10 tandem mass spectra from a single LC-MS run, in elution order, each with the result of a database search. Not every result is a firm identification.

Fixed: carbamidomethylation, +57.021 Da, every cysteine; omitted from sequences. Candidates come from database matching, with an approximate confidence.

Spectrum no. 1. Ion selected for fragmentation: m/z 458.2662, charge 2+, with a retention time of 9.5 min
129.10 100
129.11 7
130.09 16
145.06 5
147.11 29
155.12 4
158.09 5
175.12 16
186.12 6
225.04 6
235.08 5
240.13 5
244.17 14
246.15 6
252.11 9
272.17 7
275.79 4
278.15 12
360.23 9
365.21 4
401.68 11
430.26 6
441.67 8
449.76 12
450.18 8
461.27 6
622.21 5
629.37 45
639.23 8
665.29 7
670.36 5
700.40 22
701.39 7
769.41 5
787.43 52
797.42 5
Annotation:
- y1 +K, 147.11
- y4 +GGV, 360.23
- y5 +T, 461.27
- y7 +PA, 629.37
- y8 +A, 700.40
- y9 +S, 787.43
- b8, 670.36
- b9 +V, 769.41
- y1-H2O, 129.10
- y1-NH3, 130.09
- prec-NH3(2+), 449.76
- int APA, 240.13
Match: KSAPATGGVK
Confidence: 98%
Other contenders: none close
Precursor mass error: -0.7 ppm | Matched intensity: 64%

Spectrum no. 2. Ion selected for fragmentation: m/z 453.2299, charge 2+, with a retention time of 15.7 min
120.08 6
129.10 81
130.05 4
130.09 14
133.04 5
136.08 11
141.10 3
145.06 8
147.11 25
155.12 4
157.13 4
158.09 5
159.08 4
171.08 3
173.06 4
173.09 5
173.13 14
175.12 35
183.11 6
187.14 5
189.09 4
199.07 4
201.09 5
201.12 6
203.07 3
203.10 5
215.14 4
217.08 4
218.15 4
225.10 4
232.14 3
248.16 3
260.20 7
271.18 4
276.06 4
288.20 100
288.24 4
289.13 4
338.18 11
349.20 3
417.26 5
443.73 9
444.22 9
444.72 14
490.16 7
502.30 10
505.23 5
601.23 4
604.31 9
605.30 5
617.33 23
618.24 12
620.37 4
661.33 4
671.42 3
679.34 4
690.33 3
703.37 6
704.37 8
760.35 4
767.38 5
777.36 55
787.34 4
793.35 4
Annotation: nothing assigned
Match: unassigned

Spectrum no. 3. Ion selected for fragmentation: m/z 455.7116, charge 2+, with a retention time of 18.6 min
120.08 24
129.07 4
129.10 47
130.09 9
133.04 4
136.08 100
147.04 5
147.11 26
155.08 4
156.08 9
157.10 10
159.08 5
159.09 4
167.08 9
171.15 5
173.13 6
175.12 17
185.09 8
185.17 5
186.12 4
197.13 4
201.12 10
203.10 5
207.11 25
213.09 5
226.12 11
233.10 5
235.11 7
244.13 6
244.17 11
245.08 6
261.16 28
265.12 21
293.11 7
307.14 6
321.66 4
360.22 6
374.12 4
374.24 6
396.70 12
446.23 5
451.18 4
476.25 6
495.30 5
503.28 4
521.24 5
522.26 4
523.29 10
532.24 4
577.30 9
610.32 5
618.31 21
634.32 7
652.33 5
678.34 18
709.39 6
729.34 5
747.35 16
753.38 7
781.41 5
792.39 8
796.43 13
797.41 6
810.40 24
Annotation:
- y1 +K, 147.11
- y2 +N, 261.16
- y3 +I, 374.24
- y4 +E, 503.28
- y5 +D, 618.31
- y6 +E, 747.35
- b2 +YE, 293.11
- y1-H2O, 129.10
- y1-NH3, 130.09
- y2-NH3, 244.13
- y6-H2O, 729.34
- a2, 265.12
- int EDE, 374.12
- imm(Y), 136.08
Match: YEDEINK
Confidence: 95%
Other contenders: none close
Precursor mass error: +0.7 ppm | Matched intensity: 43%

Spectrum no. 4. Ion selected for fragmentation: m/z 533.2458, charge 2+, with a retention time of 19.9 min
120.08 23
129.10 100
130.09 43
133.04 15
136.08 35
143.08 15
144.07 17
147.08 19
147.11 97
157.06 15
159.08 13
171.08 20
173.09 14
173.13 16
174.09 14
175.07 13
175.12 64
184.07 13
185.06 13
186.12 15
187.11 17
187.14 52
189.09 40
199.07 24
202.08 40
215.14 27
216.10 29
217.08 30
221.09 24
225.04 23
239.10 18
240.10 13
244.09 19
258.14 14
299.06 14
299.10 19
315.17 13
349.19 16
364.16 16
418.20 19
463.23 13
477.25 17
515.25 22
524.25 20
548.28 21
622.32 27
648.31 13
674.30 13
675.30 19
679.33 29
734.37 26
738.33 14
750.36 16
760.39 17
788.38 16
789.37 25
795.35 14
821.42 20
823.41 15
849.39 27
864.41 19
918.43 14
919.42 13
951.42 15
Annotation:
- y1 +K, 147.11
- y3 +AM, 349.19
- y4 +Q, 477.25
- y5 +A, 548.28
- y6 +M, 679.33
- y7 +A, 750.36
- y8 +N, 864.41
- b2 +SN, 202.08
- y1-H2O, 129.10
- y1-NH3, 130.09
- b2-H2O, 184.07
- b2-NH3, 185.06
- b3-NH3, 299.10
- a2, 174.09
Match: SNNAMAQAMK
Confidence: 98%
Other contenders: none close
Precursor mass error: +2.6 ppm | Matched intensity: 31%

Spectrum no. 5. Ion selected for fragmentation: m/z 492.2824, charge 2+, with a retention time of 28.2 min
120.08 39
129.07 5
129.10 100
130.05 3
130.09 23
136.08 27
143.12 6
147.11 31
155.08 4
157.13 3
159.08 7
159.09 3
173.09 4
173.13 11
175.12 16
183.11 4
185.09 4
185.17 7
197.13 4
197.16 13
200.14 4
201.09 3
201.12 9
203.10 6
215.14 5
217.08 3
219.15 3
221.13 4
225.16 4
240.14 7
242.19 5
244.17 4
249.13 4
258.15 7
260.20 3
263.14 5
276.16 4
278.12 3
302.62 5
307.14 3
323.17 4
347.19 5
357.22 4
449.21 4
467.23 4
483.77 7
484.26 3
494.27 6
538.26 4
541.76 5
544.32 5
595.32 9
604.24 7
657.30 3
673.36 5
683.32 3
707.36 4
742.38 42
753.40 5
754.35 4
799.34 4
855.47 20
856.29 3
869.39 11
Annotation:
- y1 +K, 147.11
- y2 +E, 276.16
- y3 +A, 347.19
- y4 +F, 494.27
- y5 +T, 595.32
- y6 +F, 742.38
- y7 +I, 855.47
- b2 +KI, 242.19
- y1-H2O, 129.10
- y1-NH3, 130.09
- y2-H2O, 258.15
- b2-NH3, 225.16
- prec-NH3(2+), 483.77
- int TFAE, 449.21
- int FTFA, 467.23
- imm(F), 120.08
Match: KIFTFAEK
Confidence: 99%
Other contenders: none close
Precursor mass error: +1.5 ppm | Matched intensity: 54%

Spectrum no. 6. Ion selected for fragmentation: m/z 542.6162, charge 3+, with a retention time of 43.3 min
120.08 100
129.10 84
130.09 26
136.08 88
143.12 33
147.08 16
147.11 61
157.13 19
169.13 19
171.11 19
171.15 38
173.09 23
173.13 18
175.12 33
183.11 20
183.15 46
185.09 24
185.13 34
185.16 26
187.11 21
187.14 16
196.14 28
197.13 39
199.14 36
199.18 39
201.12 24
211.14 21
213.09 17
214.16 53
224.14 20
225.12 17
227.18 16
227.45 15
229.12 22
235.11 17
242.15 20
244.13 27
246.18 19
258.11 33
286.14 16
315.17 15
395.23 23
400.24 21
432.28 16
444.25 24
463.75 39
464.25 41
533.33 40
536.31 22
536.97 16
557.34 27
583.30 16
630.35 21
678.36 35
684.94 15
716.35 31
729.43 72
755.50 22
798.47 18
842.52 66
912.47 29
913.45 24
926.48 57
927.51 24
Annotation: nothing assigned
Match: no confident match

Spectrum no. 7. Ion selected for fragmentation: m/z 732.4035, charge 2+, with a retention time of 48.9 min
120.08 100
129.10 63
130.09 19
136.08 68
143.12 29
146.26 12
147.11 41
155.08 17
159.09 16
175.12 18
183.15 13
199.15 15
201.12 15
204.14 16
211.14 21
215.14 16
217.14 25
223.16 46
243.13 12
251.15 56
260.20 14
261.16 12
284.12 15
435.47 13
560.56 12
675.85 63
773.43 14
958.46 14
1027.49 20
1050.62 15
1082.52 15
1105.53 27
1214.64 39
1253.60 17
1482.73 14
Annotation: nothing assigned
Match: none found

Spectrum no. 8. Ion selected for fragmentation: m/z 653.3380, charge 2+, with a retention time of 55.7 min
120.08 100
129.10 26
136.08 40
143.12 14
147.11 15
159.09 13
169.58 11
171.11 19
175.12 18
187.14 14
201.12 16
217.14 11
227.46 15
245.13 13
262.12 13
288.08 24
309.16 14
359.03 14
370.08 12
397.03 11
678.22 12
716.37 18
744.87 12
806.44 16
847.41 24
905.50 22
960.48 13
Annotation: nothing assigned
Match: none found

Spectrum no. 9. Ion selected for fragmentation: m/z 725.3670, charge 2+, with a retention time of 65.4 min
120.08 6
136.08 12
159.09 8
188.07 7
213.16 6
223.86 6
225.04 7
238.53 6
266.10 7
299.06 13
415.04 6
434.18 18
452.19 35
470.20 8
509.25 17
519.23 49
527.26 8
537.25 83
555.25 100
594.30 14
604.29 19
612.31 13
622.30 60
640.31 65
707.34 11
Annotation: nothing assigned
Match: no confident match

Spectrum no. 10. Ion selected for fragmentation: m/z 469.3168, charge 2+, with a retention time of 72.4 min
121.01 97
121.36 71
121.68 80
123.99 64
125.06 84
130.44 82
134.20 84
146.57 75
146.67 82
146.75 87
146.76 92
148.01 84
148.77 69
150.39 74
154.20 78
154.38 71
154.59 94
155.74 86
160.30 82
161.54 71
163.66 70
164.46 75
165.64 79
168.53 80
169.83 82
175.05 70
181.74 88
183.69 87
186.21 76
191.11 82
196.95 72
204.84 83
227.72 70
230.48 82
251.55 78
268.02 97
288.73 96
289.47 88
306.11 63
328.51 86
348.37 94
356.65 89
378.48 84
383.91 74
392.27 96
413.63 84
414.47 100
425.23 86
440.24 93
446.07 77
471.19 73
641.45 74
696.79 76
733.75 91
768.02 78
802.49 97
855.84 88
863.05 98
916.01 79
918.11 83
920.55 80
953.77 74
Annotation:
- y5, 641.45
- b4-H2O, 392.27
Match: AKPIPKKR
Confidence: 30%
Other contenders: none close

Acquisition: Experimental condition: organism: Turritopsis sp; material: cyst; treatment: mechanical injury. The digest was prepared with trypsin. The instrument was LTQ Orbitrap, and the fragmentation method was HCD.